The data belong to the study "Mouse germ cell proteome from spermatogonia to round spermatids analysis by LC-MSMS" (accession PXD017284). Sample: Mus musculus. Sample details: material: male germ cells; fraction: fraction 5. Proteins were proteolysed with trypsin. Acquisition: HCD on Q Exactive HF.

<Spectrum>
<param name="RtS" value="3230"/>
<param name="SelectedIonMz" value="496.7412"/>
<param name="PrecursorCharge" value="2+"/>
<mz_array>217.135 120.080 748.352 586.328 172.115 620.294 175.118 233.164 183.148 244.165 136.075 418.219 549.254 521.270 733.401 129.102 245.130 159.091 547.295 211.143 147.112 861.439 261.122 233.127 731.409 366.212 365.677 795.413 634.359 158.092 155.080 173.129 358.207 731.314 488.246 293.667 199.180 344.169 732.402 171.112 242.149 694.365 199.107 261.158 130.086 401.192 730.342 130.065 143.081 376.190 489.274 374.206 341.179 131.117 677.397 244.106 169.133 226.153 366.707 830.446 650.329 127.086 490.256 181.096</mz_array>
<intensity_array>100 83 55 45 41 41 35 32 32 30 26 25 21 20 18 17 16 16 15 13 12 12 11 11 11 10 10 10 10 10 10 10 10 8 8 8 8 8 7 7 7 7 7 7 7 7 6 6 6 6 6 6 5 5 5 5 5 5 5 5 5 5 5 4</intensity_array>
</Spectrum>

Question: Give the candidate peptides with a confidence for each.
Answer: MLQAMGWR, secure

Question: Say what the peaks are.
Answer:
y_1-NH3: 158.092
immonium W: 159.091
y_1: 175.118
a_2: 217.135
b_2: 245.130
y_2-NH3: 344.169
y_3-NH3: 401.192
y_3: 418.219
y_4: 549.254
y_5: 620.294
y_6: 748.352
y_7: 861.439

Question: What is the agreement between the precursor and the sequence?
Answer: The computed m/z is 496.7439; the error is therefore -5.4 ppm.

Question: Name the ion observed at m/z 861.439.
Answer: The peak at m/z 861.439 is the ion y_7, which here means the last 7 residues (LQAMGWR), charge 1+.

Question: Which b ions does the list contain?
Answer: b2.